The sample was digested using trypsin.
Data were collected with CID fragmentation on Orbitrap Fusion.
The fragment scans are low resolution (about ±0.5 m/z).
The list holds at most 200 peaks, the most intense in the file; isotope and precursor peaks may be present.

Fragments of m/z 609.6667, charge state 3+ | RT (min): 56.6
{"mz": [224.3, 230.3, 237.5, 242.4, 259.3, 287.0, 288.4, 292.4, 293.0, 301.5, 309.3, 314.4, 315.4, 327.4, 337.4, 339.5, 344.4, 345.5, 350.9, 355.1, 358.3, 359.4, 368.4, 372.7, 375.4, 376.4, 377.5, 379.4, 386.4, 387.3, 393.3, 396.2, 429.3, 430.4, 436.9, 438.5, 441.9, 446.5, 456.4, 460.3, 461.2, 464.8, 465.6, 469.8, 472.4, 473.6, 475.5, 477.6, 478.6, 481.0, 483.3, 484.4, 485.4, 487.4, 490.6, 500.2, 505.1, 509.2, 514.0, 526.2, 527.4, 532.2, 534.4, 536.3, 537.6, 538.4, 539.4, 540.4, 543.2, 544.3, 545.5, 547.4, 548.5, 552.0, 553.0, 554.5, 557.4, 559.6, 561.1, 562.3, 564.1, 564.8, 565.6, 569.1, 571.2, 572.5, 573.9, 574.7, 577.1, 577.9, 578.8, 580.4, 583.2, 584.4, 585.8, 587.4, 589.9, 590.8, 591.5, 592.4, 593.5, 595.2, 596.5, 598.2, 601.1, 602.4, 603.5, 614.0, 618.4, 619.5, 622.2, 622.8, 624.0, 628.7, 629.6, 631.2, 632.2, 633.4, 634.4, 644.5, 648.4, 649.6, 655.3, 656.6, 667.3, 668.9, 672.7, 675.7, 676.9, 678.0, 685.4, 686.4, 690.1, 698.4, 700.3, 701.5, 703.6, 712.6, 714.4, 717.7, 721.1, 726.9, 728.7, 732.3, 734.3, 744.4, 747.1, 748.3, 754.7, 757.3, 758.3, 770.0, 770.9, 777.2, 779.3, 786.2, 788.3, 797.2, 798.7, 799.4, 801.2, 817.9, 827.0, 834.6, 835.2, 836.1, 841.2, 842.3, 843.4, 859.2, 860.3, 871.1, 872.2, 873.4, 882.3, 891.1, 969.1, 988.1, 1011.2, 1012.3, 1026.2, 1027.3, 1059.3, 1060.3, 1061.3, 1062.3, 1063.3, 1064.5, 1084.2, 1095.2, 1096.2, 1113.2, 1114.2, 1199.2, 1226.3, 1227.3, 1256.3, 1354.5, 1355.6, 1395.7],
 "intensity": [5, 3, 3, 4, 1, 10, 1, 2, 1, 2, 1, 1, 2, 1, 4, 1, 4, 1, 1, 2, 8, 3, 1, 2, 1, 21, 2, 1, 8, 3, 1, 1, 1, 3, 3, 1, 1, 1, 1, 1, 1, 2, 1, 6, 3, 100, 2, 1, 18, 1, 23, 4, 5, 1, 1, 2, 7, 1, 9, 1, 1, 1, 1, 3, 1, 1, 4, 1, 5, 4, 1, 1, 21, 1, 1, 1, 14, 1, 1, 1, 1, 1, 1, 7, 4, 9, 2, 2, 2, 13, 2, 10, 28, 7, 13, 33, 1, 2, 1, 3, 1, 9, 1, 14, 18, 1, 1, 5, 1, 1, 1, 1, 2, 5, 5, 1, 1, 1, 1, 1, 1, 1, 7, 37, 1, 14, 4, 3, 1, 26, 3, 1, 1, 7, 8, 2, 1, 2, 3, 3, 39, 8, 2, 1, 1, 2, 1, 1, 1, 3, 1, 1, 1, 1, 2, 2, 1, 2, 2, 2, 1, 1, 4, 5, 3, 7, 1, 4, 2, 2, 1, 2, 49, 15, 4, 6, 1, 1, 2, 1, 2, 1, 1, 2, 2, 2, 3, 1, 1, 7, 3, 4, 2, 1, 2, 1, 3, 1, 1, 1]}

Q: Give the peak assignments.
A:
mz,ion
376.4,y1
473.6,y2
601.1,y3
714.4,y4
478.6,y7²⁺
700.3,b4
757.3,b5
872.2,b6
514.0,b8²⁺
557.4,b9²⁺
678.0,b11²⁺
583.2,y3-H2O
548.5,b9-H2O²⁺
668.9,b11-H2O²⁺
377.5,y1 M+1
701.5,b4 M+1
758.3,b5 M+1
873.4,b6 M+1

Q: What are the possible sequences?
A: [+229.1629]-NPQMGDPGSLQPK[+229.1629], probability 99%

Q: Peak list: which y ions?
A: y1, y2, y3, y4 and y7.